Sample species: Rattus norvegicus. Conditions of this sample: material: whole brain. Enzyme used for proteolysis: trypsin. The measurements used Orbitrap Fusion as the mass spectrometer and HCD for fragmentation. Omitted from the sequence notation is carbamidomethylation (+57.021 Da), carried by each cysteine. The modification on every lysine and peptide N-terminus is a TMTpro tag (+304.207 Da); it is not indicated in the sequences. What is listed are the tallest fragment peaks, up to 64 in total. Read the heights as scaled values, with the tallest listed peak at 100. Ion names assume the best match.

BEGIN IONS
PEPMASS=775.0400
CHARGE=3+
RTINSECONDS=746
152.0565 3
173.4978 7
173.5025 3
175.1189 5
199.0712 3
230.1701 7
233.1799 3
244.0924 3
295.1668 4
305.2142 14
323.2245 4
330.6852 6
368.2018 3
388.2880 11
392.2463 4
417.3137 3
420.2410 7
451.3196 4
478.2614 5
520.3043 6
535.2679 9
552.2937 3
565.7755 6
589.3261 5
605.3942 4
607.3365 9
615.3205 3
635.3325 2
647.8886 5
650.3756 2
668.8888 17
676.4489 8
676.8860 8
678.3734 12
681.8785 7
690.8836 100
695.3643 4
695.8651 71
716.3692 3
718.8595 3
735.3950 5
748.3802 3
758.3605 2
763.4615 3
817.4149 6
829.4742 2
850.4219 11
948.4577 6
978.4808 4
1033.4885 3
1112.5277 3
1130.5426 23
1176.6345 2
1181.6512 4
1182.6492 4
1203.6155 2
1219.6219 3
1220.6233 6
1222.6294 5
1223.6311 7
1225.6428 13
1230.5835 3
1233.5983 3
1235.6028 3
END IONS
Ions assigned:
y1 +R: 175.1189
y4 +TTT: 478.2614
y5 +H: 615.3205
y6 +T: 716.3692
y7 +T: 817.4149
y9 +TD: 1033.4885
y10 +P: 1130.5426
y10^2: 565.7755
b1 +S: 392.2463
b2 +Q: 520.3043
b3 +S: 607.3365
b4 +A: 678.3734
b5 +G: 735.3950
b6 +D: 850.4219
b7 +Q: 978.4808
y10-H2O: 1112.5277
b3-H2O: 589.3261
a4: 650.3756
int. AGD: 244.0924
intact tag: 305.2142
Sequence: SQSAGDQSQPTDTTHTTTR
Match confidence: firm, 99%
Lower-ranked matches: none
Formula: C86[13C]7H152N28[15N]2O39
Calculated monoisotopic mass: 2322.1008 Da
Mass error: -1.2 ppm
Share of listed intensity explained: 26%
Bond coverage: 14 of 18
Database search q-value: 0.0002
Protein: DnaJ (Hsp40) homolog, subfamily B, member 12 (Dnajb12, Q5FVC4)
Species: Rattus norvegicus
Order not shown by the fragments: S8-Q9, T11-D12